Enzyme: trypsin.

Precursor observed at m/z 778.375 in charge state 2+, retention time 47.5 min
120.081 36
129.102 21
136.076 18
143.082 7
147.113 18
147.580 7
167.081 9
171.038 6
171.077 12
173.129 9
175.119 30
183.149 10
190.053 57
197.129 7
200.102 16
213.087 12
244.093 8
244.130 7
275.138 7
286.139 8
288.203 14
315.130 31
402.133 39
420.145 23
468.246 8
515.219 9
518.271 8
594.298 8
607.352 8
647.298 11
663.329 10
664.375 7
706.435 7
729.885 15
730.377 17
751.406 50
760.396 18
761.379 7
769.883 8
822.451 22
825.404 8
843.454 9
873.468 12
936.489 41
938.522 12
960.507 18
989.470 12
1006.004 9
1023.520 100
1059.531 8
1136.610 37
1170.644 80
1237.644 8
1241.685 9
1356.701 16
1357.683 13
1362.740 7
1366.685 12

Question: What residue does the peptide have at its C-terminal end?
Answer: That is arginine (R).

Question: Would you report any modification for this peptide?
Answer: Yes - acetylation on the N-terminus and oxidation on M1.

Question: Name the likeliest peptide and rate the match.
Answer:
1) (ac)-M(ox)ETLSNASGTFAIR | 99%

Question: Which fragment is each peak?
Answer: 120.081 Imm-F, 175.119 y1, 190.053 b1, 288.203 y2, 402.133 b3-H2O, 420.145 b3, 515.219 b4-H2O, 607.352 y5, 664.375 y6, 751.406 y7, 822.451 y8, 936.489 y9, 1023.520 y10, 1136.610 y11, 1237.644 y12, 1366.685 y13